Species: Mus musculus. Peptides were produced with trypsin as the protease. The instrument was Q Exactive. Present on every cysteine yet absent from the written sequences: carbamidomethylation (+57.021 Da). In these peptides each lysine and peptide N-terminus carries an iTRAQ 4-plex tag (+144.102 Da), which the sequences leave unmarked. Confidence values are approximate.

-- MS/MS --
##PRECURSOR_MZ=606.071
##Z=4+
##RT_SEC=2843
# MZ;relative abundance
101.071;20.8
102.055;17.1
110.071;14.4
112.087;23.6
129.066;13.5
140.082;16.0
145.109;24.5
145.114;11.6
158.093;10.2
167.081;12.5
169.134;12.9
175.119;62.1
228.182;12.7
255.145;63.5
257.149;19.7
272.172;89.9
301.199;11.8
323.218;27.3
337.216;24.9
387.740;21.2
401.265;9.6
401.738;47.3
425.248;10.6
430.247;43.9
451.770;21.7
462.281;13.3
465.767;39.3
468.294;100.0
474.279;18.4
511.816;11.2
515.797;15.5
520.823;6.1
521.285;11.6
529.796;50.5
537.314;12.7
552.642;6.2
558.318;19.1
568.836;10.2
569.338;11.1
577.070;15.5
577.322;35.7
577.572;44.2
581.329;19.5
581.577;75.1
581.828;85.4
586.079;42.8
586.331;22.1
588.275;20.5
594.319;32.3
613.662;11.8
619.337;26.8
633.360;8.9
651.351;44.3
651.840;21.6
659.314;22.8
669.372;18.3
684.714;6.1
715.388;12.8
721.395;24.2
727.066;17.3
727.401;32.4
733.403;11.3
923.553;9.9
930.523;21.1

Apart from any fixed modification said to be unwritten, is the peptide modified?
Yes. Mods: phosphorylation on S13.

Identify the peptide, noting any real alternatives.
1. QKQEGAQENVKNS[Phospho]PVPR, 0.99

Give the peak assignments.
101.071 (Q immonium), 102.055 (E immonium), 112.087 (R-NH3 immonium), 129.066 (int(GA)), 145.109 (tag ion), 158.093 (y1-NH3), 175.119 (y1), 255.145 (y2-NH3), 272.172 (y2), 337.216 (b3^2+), 401.265 (int(KQ)), 401.738 (b4^2+), 430.247 (b5^2+), 462.281 (y7-H3PO4^2+), 465.767 (b6^2+), 468.294 (y4), 511.816 (y8-H3PO4^2+), 521.285 (b7-NH3^2+), 529.796 (b7^2+), 537.314 (y5-H3PO4), 558.318 (b11^3+), 568.836 (y9-H3PO4^2+), 569.338 (y9-H3PO4^2+ iso1), 581.577 (p-H3PO4^4+), 581.828 (p-H3PO4^4+ iso1), 594.319 (b8^2+), 633.360 (y10-H3PO4^2+), 923.553 (y7-H3PO4), 930.523 (b6)

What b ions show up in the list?
b3, b4, b5, b6, b7, b8 and b11.

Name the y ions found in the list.
y1, y2 and y4.